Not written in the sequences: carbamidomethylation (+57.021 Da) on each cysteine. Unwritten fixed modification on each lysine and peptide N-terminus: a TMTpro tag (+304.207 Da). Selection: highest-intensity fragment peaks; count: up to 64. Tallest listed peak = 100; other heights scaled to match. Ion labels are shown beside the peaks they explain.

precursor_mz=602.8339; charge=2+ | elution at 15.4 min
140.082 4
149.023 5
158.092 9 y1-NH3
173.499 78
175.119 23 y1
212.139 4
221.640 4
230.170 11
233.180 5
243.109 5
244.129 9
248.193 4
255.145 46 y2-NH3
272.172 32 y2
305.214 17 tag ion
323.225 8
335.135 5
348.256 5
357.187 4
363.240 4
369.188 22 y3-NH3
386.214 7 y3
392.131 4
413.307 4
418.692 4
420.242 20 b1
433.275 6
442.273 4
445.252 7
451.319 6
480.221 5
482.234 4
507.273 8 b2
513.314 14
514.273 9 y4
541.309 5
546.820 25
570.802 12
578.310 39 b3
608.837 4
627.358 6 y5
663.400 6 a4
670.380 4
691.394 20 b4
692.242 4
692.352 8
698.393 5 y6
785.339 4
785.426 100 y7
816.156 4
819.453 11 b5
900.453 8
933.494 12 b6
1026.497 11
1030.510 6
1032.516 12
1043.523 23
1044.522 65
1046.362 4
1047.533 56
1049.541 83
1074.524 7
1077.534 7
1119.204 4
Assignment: DSAIQNPR (99%)
PTMs: only the fixed ones | Molecular formula: C44[13C]7H86N14[15N]2O17 | Calculated monoisotopic mass: 1203.6532 Da | Cleavages seen: 7 of 7 | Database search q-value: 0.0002 | Source protein: GPI inositol-deacylase (Pgap1, Q765A7) | Protein's organism: Rattus norvegicus | Precursor neutral mass: 1203.653 Da | Residues the ladder does not order: none

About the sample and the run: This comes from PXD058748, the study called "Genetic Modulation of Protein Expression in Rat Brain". Taxon: Rattus norvegicus. Sample conditions: material: whole brain. Enzyme: trypsin. These are HCD spectra acquired on Orbitrap Fusion.